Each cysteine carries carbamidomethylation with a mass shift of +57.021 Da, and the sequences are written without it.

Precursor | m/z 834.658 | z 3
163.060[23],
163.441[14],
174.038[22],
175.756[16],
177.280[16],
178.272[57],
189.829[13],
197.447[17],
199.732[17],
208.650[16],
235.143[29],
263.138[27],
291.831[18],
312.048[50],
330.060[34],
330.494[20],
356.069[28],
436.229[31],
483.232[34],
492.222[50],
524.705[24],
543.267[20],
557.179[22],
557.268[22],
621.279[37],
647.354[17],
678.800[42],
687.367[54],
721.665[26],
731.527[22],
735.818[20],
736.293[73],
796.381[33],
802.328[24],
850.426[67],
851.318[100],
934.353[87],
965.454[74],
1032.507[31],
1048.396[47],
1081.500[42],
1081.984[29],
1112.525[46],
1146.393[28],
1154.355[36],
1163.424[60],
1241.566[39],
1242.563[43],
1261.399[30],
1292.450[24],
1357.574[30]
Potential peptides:
1. KSKDDIYDFEDNT[Phospho]DDECNAK (confidence 99%)
Modified residues: phosphorylation on T13 | Theoretical neutral mass: 2500.9578 Da | Observed mass: 2500.952 Da | Residues the ladder does not order: K1-I6, D15-E16, C17-K20
Annotated peaks:
483.232	b8 2+
492.222	y4
524.705	y9-H3PO4 2+
678.800	b11 2+
687.367	b6
735.818	b12 2+
736.293	y6
850.426	b7
851.318	y7
934.353	y8-H3PO4
965.454	b8
1048.396	y9-H3PO4
1112.525	b9
1163.424	y10-H3PO4
1241.566	b10
1242.563	b10 13C
1261.399	y10

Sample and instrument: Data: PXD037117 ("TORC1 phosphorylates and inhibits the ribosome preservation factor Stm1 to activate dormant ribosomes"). Species listed for the study: Saccharomyces cerevisiae and Homo sapiens. Experimental condition: extract: phosphopeptides (Fe(III)-IMAC enrichment). The peptides were measured on Orbitrap Fusion Lumos.